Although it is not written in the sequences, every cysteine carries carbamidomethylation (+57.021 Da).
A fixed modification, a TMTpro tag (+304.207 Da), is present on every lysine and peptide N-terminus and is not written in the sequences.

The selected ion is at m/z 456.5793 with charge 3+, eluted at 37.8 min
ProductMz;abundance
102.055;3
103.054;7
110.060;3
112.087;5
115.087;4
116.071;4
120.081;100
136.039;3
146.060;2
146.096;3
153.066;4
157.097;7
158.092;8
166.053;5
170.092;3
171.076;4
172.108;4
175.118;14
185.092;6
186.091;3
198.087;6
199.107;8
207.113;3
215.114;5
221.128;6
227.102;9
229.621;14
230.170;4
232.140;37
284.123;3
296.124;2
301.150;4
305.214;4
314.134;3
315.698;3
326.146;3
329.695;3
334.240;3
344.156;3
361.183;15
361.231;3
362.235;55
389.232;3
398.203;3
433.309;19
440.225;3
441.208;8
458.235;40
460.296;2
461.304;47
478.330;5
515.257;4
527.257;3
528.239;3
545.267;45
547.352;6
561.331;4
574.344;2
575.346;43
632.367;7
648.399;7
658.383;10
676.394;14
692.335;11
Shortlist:
1. GVNTFSPEGR [very high, 99%]
Matched intensity: 83%
Source protein: Proteasome subunit alpha type-5 (PSMA5, P28066)
Residues: 11-20
Protein's organism: Homo sapiens
Neutral mass: 1366.716 Da
Interpreted peaks:
imm F: 120.081
b1: 362.235
b2: 461.304
y5: 545.267
b3: 575.346
y4: 458.235
y2: 232.140
a2: 433.309
y3: 361.183
y4^2: 229.621
b4: 676.394
y1: 175.118
y6: 692.335
b4-18: 658.383
internal PE: 227.102
internal PE-28: 199.107
y1-17: 158.092
y4-17: 441.208
internal SP-28: 157.097
a4: 648.399
a3: 547.352
internal SP: 185.092
y2-17: 215.114
imm R-17: 112.087
cleaved tag: 305.214
a1: 334.240
y4-18: 440.225
internal SPE: 314.134
y5-18: 527.257
imm E: 102.055
internal PEG: 284.123
y5-17: 528.239
y3-17: 344.156
internal SPE-18: 296.124

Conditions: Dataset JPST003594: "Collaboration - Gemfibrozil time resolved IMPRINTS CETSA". Sample from Homo sapiens. Experimental condition: strain: PC3; fraction: 7. Digestion was done with trypsin. Run on Q Exactive, fragmented with HCD.